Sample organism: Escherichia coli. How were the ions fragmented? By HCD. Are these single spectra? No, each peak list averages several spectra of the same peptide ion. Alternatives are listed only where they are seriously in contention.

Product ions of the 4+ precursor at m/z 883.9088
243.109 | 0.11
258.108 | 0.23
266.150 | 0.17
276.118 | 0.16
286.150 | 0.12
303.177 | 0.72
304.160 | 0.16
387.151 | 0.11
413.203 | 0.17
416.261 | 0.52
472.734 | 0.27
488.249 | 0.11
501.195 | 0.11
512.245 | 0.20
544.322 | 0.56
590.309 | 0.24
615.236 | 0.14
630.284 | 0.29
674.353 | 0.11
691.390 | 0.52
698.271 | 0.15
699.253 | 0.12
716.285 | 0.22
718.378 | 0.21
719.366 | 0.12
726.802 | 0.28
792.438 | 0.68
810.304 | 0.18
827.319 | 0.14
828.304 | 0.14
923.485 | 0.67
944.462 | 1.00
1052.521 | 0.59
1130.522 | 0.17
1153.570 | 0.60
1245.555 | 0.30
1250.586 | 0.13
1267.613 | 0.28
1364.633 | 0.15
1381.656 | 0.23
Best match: AGYPVSVSSGATPAASN(deam)APSVESAQN(deam)GEPEQGNMLR
Match confidence: uncertain, 60%
Explained peaks:
  413.203 int. PSVE
  472.734 y8^2+
  488.249 b5
  590.309 y5
  674.353 b7
  944.462 y8
  1130.522 y10
  1245.555 y11